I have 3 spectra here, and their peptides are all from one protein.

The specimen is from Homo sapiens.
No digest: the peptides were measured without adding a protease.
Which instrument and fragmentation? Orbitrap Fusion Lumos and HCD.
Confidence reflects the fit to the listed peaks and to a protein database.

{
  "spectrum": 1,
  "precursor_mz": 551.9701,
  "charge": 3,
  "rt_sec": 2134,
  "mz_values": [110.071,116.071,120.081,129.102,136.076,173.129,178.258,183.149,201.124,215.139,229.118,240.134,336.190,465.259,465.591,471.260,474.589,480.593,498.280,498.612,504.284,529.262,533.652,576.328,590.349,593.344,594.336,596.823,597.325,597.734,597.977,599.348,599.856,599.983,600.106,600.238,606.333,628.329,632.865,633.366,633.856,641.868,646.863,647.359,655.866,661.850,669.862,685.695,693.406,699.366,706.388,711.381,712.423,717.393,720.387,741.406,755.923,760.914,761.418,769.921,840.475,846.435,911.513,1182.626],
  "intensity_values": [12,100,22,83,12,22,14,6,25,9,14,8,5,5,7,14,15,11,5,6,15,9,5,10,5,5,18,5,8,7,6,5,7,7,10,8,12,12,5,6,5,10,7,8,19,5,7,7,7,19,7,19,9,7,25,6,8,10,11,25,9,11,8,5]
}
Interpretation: VEKGDVAFVKHQTVP
How sure: high
Fragment assignments:
- 116.071: y1 +P
- 215.139: y2 +V
- 229.118: b2 +VE
- 529.262: b5 +KGD
- 628.329: b6 +V
- 699.366: b7 +A
- 846.435: b8 +F
- 669.862: b12++
- 720.387: b13++ +T
- 769.921: b14++ +V
- 596.823: b11-H2O++
- 597.325: b11-NH3++
- 711.381: b13-H2O++
- 760.914: b14-H2O++
- 201.124: a2
- 110.071: H immonium
- 120.081: F immonium
- 761.418: b14-H2O++ 13C

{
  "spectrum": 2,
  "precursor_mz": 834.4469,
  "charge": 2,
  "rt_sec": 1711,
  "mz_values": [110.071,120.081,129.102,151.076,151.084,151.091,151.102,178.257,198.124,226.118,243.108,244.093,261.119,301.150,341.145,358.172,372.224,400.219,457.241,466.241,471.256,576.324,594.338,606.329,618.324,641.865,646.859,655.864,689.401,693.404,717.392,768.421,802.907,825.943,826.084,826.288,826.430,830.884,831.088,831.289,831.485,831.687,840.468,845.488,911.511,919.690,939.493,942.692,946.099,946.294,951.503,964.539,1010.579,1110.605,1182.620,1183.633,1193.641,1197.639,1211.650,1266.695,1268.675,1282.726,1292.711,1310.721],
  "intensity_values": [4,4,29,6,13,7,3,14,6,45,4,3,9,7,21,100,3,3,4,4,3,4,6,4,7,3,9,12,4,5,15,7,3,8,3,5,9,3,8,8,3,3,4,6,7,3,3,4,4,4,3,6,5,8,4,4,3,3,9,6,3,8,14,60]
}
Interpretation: KGDVAFVKHQTVPQN
How sure: high
Fragment assignments:
- 261.119: y2 +QN
- 358.172: y3 +P
- 457.241: y4 +V
- 951.503: y8
- 1197.639: y10 +FV
- 1268.675: y11 +A
- 301.150: b3 +KGD
- 400.219: b4 +V
- 471.256: b5 +A
- 618.324: b6 +F
- 717.392: b7 +V
- 845.488: b8 +K
- 1110.605: b10 +HQ
- 1211.650: b11 +T
- 606.329: b11++
- 1310.721: b12 +V
- 655.864: b12++
- 768.421: b14++ +PQ
- 243.108: y2-H2O
- 244.093: y2-NH3
- 341.145: y3-NH3
- 964.539: b9-H2O
- 1193.641: b11-H2O
- 1292.711: b12-H2O
- 646.859: b12-H2O++
- 372.224: a4
- 689.401: a7
- 1282.726: a12
- 198.124: PQ-CO internal
- 226.118: PQ internal
- 466.241: HQTV internal
- 110.071: H immonium
- 120.081: F immonium

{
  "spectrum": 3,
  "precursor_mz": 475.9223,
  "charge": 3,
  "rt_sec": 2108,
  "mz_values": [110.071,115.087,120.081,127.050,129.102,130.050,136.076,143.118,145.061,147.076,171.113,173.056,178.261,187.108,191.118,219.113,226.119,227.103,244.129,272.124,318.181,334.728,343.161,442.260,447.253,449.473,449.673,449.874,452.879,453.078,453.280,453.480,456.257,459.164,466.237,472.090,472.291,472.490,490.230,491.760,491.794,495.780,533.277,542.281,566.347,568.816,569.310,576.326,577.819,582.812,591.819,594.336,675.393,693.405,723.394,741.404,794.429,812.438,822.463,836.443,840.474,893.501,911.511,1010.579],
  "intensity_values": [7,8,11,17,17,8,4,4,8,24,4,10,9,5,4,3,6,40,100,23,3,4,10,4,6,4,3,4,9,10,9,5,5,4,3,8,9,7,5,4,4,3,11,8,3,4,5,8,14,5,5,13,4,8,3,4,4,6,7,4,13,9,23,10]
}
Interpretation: GDVAFVKHQTVPQ
How sure: high
Fragment assignments:
- 147.076: y1 +Q
- 244.129: y2 +P
- 577.819: y10++
- 173.056: b2 +GD
- 272.124: b3 +V
- 343.161: b4 +A
- 490.230: b5 +F
- 491.760: b9++
- 542.281: b10++ +T
- 591.819: b11++ +V
- 130.050: y1-NH3
- 226.119: y2-H2O
- 227.103: y2-NH3
- 568.816: y10-H2O++
- 569.310: y10-NH3++
- 836.443: b8-H2O
- 533.277: b10-H2O++
- 582.812: b11-H2O++
- 145.061: a2
- 143.118: VA-CO internal
- 171.113: VA internal
- 191.118: AF-CO internal
- 219.113: AF internal
- 318.181: VAF internal
- 466.237: HQTV internal
- 110.071: H immonium
- 120.081: F immonium

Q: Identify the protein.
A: Serotransferrin (TF, P02787).

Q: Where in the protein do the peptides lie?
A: VEKGDVAFVKHQTVP (544-558), KGDVAFVKHQTVPQN (546-560), GDVAFVKHQTVPQ (547-559).

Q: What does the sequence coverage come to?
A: 2% of the protein: 17 of 698 residues.